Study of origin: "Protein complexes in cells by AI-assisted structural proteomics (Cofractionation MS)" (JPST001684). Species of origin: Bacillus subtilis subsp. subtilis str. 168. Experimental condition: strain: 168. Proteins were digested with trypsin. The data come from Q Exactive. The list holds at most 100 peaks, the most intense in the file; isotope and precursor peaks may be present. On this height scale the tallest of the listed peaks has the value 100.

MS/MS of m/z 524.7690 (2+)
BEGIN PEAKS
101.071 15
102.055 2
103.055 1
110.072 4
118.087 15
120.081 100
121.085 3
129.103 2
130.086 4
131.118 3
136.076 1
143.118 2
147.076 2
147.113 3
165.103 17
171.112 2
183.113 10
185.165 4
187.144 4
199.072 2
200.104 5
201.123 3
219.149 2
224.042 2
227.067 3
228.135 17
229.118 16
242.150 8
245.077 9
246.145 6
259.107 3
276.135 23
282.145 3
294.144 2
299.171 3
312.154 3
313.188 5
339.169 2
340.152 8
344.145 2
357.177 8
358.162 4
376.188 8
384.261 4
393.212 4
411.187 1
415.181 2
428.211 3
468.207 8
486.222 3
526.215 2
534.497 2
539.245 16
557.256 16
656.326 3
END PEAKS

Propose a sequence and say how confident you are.
1. EDLQAVFQV | almost certain

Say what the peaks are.
118.09	y1
246.15	y2
393.21	y3
245.08	b2
358.16	b3
486.22	b4
557.26	b5
656.33	b6
228.14	y2-18
229.12	y2-17
376.19	y3-17
227.07	b2-18
340.15	b3-18
468.21	b4-18
539.25	b5-18
102.06	a1
143.12	int. AV-28
171.11	int. AV
200.10	int. QA
242.15	int. LQ
276.14	int. FQ
299.17	int. QAV
313.19	int. LQA
357.18	int. DLQ
428.21	int. DLQA
101.07	Q immonium
120.08	F immonium
121.09	F immonium isotope